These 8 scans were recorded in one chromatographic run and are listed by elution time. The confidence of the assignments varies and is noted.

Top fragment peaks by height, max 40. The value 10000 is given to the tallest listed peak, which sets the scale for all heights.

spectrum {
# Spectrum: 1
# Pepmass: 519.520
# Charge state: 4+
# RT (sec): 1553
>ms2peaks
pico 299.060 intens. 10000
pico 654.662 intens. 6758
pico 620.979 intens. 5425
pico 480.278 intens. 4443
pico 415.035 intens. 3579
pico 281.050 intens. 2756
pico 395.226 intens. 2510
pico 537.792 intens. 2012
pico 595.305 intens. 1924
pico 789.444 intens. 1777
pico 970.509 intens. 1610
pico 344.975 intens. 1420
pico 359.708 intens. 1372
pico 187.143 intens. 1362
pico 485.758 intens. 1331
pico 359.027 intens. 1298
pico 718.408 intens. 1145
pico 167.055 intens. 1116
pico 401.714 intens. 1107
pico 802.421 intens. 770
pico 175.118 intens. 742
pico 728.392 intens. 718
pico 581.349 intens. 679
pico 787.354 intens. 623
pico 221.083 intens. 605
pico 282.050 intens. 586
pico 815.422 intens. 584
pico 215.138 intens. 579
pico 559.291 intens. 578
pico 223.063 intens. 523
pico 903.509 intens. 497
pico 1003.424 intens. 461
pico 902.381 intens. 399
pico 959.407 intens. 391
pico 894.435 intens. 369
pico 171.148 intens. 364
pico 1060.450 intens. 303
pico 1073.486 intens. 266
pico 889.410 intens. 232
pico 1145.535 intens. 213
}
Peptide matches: {"LTLRDESADDGIAHH(cam)LVR": "70%"}
Measured neutral mass: 2074.051 Da
Labelled peaks:
175.12,y1
581.35,y4
718.41,y5
359.71,y5 2+
789.44,y6
395.23,y6 2+
480.28,y8 2+
537.79,y9 2+
595.31,y10 2+
620.98,y16 3+
654.66,y17 3+
215.14,b2
728.39,b6
815.42,b7
187.14,a2

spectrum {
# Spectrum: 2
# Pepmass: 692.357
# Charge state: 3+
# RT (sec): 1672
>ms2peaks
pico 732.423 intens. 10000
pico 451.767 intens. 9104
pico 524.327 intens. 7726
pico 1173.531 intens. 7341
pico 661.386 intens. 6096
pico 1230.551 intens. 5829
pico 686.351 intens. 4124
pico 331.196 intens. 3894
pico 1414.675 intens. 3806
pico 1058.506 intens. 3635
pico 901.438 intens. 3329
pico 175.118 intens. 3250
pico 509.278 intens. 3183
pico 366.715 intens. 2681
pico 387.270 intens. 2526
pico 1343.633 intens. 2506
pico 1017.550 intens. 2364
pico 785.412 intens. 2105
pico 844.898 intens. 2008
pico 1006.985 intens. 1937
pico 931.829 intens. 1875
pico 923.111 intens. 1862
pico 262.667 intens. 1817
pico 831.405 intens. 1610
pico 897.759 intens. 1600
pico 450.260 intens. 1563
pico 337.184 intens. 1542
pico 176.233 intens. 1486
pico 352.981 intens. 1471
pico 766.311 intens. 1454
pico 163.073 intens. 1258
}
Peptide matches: {"(cam)-LTLRDESADDGIAHHLVR": "50%", "LTLRDE(cam)SADDGIAHHLVR": "10%"}
Measured neutral mass: 2074.049 Da
Labelled peaks under the best match:
175.12,y1
387.27,y3
524.33,y4
262.67,y4 2+
661.39,y5
331.20,y5 2+
732.42,y6
366.72,y6 2+
451.77,y8 2+
1017.55,y9
509.28,y9 2+
785.41,b6
1058.51,b9
1173.53,b10
1230.55,b11
1343.63,b12
1414.68,b13
844.90,b15 2+
901.44,b16 2+
686.35,prec-H2O 3+

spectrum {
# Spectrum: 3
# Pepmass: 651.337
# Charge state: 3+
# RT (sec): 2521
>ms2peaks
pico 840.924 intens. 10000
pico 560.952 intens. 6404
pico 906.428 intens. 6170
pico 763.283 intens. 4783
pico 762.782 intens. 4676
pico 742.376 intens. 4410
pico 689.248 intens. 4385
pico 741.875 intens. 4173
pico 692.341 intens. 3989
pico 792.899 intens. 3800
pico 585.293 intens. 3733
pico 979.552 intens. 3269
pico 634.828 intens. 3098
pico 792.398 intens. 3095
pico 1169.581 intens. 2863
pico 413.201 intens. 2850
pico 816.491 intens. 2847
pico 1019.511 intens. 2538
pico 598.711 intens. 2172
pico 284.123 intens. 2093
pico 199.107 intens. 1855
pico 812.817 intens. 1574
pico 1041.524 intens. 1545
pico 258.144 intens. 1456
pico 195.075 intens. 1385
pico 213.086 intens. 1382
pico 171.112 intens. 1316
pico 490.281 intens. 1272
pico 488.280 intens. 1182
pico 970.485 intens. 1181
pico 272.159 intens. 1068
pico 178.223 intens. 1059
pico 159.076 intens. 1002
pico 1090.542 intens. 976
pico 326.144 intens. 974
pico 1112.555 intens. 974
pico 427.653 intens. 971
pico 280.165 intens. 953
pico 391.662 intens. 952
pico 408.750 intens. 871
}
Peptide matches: {"TGIPTVDVGAAQLAMH(cam)SAR": "45%", "TGIPTVDVGAAQLAM(cam)HSAR": "25%"}
Measured neutral mass: 1950.989 Da
Labelled peaks under the best match:
970.49,y8
1041.52,y9
1112.56,y10
1169.58,y11
585.29,y11 2+
634.83,y12 2+
692.34,y13 2+
741.88,y14 2+
792.40,y15 2+
840.92,y16 2+
560.95,y16 3+
159.08,b2
272.16,b3
413.20,y7-NH3 2+
742.38,y14 2+ 13C
792.90,y15 2+ 13C

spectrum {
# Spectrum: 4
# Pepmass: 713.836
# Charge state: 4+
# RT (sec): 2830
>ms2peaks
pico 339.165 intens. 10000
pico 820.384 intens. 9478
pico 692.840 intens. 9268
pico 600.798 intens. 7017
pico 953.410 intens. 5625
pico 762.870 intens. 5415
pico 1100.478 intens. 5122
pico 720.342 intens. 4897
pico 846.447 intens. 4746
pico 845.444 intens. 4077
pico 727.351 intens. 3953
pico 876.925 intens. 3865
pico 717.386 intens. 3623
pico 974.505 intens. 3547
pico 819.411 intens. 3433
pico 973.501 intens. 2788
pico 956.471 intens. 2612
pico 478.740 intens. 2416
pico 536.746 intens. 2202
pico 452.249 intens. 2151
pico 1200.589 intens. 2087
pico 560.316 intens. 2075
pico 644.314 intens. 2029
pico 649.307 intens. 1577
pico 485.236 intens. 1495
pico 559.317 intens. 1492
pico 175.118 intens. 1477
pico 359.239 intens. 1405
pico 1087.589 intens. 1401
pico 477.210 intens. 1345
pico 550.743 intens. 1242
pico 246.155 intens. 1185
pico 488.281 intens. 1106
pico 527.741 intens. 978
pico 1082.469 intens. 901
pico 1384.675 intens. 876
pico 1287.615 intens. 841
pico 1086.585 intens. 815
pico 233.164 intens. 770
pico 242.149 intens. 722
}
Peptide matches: {"AASPHSLC(cam)EFIDAS(-h2o)PSPFHVC(cam)ATAAAR": "90%"}
Elemental formula: C124H186N36O38S2; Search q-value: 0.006; Measured neutral mass: 2851.315 Da
Labelled peaks:
175.12,y1
246.16,y2
560.32,y6
720.34,y7
819.41,y8
956.47,y9
478.74,y9 2+
1200.59,y11
600.80,y11 2+
1287.62,y12
644.31,y12 2+
1384.68,y13
692.84,y13 2+
727.35,y14 2+
485.24,y14 3+
762.87,y15 2+
820.38,y16 2+
876.93,y17 2+
953.41,b9
477.21,b9 2+
1100.48,b10
550.74,b10 2+
1082.47,b10-H2O

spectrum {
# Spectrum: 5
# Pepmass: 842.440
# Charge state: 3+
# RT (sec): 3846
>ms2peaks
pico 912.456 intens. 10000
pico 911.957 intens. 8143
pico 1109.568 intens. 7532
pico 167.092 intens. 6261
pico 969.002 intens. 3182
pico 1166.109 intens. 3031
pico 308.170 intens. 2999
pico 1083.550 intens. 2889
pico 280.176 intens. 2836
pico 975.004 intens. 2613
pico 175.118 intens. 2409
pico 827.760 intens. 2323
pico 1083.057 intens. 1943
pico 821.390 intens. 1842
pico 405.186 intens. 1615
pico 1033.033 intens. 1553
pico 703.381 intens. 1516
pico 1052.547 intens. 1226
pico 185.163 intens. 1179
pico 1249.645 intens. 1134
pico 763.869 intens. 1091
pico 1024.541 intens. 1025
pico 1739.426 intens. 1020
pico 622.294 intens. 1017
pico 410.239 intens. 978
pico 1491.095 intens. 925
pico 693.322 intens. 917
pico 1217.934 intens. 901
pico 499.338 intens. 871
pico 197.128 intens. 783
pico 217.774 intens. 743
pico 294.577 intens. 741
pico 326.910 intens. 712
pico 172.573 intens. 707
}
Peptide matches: {"H(cam)LNGVWGLGERPGVFIEFVADR": "30%", "(cam)-HLNGVWGLGERPGVFIEFVADR": "10%"}
Measured neutral mass: 2524.298 Da
Labelled peaks under the best match:
175.12,y1
1249.65,y11
703.38,y12 2+
1052.55,y19 2+
1109.57,y20 2+
1166.11,y21 2+
308.17,b2
1083.06,b19 2+
405.19,b3-NH3
167.09,a1
280.18,a2
1083.55,b19 2+ 13C

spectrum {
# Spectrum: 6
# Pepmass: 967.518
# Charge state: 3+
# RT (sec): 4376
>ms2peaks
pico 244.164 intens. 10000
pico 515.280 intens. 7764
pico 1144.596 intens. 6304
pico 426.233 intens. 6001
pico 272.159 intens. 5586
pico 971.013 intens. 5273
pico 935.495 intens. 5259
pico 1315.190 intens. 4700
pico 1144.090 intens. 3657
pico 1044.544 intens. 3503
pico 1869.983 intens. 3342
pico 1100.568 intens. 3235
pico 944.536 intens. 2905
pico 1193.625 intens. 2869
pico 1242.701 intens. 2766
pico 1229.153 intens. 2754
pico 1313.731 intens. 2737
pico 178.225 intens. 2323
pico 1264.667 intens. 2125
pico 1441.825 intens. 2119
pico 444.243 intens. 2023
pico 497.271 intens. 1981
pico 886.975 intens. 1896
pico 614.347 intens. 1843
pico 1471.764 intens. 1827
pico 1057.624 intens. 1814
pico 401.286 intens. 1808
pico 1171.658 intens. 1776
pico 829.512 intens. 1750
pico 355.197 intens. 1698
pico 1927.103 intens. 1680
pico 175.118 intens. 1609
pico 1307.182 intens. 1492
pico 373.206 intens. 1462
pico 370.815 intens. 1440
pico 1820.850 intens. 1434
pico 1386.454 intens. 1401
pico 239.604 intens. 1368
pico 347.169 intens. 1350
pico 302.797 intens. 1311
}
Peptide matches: {"(cam)-TLTAAVAQFAPSEDKAANLDTIVDLLR": "60%"}
Measured neutral mass: 2899.532 Da
Labelled peaks:
175.12,y1
401.29,y3
829.51,y7
944.54,y8
1057.62,y9
1171.66,y10
1242.70,y11
1313.73,y12
1441.83,y13
886.98,y16 2+
1869.98,y17
935.50,y17 2+
971.01,y18 2+
1044.54,y19 2+
1144.09,y21 2+
1193.63,y22 2+
1229.15,y23 2+
1264.67,y24 2+
1315.19,y25 2+
272.16,b2
373.21,b3
444.24,b4
515.28,b5
614.35,b6
1307.18,b25 2+
355.20,b3-H2O
426.23,b4-H2O
497.27,b5-H2O
244.16,a2
347.17,internal AQF
1144.60,y21 2+ 13C

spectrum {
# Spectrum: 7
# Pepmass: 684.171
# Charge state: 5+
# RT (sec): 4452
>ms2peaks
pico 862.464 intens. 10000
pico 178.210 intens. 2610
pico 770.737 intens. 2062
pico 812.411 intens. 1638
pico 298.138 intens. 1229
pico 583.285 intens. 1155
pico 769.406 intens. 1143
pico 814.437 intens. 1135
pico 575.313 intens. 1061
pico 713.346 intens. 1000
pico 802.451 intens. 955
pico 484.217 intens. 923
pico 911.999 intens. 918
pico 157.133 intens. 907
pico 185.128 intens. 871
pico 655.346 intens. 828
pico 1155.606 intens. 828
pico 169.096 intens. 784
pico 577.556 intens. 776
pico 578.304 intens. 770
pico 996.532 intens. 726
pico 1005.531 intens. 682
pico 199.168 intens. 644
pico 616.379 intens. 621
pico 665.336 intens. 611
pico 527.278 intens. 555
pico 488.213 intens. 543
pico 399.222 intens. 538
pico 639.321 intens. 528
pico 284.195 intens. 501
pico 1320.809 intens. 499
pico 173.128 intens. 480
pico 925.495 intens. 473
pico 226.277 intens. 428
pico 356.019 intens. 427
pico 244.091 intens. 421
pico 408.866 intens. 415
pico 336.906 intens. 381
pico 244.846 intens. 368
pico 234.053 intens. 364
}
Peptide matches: {"ALVDAGADVIALPAEWVPGPLKEYHWNTLLR isolated at M+2": "90%"}
Elemental formula: C160H244N40O43; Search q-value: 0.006; Measured neutral mass: 3415.819 Da (M+2 peak)
Labelled peaks:
616.38,y5
802.45,y6
862.46,y14 2+
575.31,y14 3+
912.00,y15 2+
769.41,y19 3+
185.13,b2
284.20,b3
399.22,b4
527.28,b6
713.35,b8
812.41,b9
925.50,b10
996.53,b11
157.13,a2
169.10,internal PA
244.09,internal DAG
298.14,internal PAE
484.22,internal PAEW
583.29,internal PAEWV

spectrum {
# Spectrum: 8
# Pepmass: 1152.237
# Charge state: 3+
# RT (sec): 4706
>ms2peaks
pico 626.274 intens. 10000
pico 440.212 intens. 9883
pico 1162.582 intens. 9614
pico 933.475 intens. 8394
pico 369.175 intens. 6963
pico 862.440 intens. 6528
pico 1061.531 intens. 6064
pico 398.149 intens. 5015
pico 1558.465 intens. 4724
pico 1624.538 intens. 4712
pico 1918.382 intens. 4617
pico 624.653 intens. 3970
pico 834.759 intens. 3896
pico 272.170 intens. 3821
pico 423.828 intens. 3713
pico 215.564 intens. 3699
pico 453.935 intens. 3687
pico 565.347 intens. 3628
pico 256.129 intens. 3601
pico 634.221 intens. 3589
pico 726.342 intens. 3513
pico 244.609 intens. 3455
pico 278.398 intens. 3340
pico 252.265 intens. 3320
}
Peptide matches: {"(+26)-AGVDAADVLGFDLMTHDLAPSAVTGAAGEFVSAPR": "40%"}
Measured neutral mass: 3453.689 Da
Labelled peaks:
272.17,y2
862.44,y8
933.48,y9
1061.53,y11
1162.58,y12
369.18,b4
440.21,b5
626.27,b7
256.13,internal APS

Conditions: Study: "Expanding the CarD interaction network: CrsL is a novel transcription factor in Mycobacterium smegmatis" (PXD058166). This one is from Mycolicibacterium smegmatis. FLAG pull-downs were used to find interaction partners of the essential transcription factor CarD and of ApeB in Mycobacterium smegmatis. Eluates from CarD-FLAG, ApeB-FLAG and untagged wild-type strains were analysed at exponential and stationary growth phase, one run each. The digestion used trypsin. Recorded with HCD fragmentation (instrument: Orbitrap Fusion Lumos).